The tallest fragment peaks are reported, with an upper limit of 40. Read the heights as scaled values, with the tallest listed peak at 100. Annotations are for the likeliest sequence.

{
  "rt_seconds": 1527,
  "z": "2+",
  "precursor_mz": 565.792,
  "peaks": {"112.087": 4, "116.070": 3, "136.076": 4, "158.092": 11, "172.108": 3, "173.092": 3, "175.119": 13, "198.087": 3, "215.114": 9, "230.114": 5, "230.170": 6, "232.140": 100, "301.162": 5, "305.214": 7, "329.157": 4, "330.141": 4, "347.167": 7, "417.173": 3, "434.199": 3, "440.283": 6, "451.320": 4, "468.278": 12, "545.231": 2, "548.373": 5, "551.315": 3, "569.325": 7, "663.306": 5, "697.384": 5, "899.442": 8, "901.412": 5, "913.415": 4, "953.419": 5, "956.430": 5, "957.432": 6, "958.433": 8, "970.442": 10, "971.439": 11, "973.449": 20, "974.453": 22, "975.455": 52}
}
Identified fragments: y2 232.140, y1 175.119, b1 468.278, y1-NH3 158.092, y2-NH3 215.114, b5 899.442, y3 347.167, whole tag 305.214, b2 569.325, a1 440.283, b3 697.384, int(TQ) 230.114, y6 663.306, y3-NH3 330.141, y3-H2O 329.157, immonium Y 136.076, immonium R-NH3 112.087, y4-NH3 417.173, y4 434.199, b2-H2O 551.315, y5-NH3 545.231
Leading candidate: (tmtpro)-YTQSN(deam)GR
Probability correct: 0.99
Not ruled out: none
Mods: a TMTpro tag on the N-terminus and deamidation on N5; Elemental formula: C41[13C]7H76N12[15N]2O17; Backbone bonds with an ion: 6 of 6; Measured neutral mass: 1129.569 Da; Order taken from the database: none

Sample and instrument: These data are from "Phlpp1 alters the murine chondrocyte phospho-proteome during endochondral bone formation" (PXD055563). Species sampled: Mus musculus. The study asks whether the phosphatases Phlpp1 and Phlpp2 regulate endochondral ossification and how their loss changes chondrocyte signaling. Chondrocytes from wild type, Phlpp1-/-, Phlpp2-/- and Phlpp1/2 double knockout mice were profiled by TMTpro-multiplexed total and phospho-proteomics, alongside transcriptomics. Sample conditions: material: chondrocytes; extract: total protein (unenriched); fraction: 07. The enzyme used for digestion was trypsin. Acquisition instrument: Orbitrap Fusion Lumos.